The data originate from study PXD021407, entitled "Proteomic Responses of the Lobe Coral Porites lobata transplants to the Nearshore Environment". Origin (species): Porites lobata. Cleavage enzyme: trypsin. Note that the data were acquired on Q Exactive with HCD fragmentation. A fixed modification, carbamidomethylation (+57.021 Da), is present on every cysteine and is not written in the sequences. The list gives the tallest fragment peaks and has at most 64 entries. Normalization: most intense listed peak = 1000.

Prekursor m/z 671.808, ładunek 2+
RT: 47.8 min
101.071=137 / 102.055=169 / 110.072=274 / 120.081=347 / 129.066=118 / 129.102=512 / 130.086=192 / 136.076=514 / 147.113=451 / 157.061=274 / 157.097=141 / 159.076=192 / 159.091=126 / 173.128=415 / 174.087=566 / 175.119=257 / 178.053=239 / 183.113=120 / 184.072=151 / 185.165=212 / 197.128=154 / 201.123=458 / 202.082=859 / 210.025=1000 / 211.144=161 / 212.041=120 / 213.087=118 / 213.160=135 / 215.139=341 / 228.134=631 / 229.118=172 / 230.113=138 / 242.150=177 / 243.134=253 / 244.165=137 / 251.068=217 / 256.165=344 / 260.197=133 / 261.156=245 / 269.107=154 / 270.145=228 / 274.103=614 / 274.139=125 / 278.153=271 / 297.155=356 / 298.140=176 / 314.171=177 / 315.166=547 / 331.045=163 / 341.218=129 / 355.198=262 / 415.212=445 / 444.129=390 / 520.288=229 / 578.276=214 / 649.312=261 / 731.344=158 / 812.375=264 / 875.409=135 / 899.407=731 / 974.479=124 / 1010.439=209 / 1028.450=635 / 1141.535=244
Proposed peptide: NSLESYAYHMK [almost certain]
Modified residues: none | Monoisotopic mass: 1341.6023 Da | Intensity explained: 44% | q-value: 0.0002 | Taxon: Porites lobata | Precursor neutral mass: 1341.601 Da
Peak assignments:
- 147.11: y1
- 278.15: y2
- 415.21: y3
- 578.28: y4
- 649.31: y5
- 812.38: y6
- 899.41: y7
- 1028.45: y8
- 1141.54: y9
- 202.08: b2
- 315.17: b3
- 129.10: y1-H2O
- 130.09: y1-NH3
- 1010.44: y8-H2O
- 184.07: b2-H2O
- 297.16: b3-H2O
- 298.14: b3-NH3
- 174.09: a2
- 102.06: E immonium
- 110.07: H immonium
- 136.08: Y immonium